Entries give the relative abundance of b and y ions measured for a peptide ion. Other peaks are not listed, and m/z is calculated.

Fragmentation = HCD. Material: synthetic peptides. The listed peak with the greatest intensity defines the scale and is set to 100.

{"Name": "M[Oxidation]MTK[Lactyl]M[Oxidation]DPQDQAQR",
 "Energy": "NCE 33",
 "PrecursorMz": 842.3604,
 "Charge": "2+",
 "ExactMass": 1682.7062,
 "ions": [[175.119, 100, "y1+"], [279.083, 53, "b2+"], [374.215, 30, "y3+"], [502.273, 64, "y4+"], [580.247, 21, "b4+"], [957.438, 58, "y8+"], [1104.474, 46, "y9+"], [1304.590, 29, "y10+"], [1405.638, 28, "y11+"]]}

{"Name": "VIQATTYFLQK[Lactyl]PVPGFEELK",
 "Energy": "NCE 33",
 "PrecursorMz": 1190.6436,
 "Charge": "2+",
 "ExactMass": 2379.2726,
 "ions": [[147.113, 4, "y1+"], [213.160, 5, "b2+"], [260.197, 3, "y2+"], [341.218, 12, "b3+"], [389.239, 4, "y3+"], [412.255, 7, "b4+"], [518.282, 6, "y4+"], [665.350, 5, "y5+"], [722.372, 5, "y6+"], [819.425, 100, "y7+"], [918.493, 4, "y8+"], [1015.546, 34, "y9+"], [1215.662, 10, "y10+"], [1456.805, 6, "y12+"], [1603.873, 4, "y13+"]]}

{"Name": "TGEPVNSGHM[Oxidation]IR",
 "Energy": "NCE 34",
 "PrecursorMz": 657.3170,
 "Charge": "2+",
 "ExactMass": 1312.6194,
 "ions": [[159.076, 10, "b2+"], [175.119, 100, "y1+"], [288.203, 7, "y2+"], [385.172, 14, "b4+"], [484.240, 6, "b5+"], [879.396, 27, "b9+"]]}

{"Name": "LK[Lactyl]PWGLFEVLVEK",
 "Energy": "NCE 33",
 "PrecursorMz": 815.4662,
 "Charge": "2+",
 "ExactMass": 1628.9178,
 "ions": [[147.113, 8, "y1+"], [276.155, 9, "y2+"], [314.207, 47, "b2+"], [375.224, 9, "y3+"], [384.226, 2, "b6++"], [488.308, 16, "y4+"], [587.376, 10, "y5+"], [658.866, 20, "y11++"], [716.419, 8, "y6+"], [758.924, 4, "y12++"], [863.487, 19, "y7+"], [914.513, 7, "b7+"], [976.571, 7, "y8+"], [1033.593, 50, "y9+"], [1043.556, 2, "b8+"], [1219.672, 20, "y10+"], [1316.725, 100, "y11+"]]}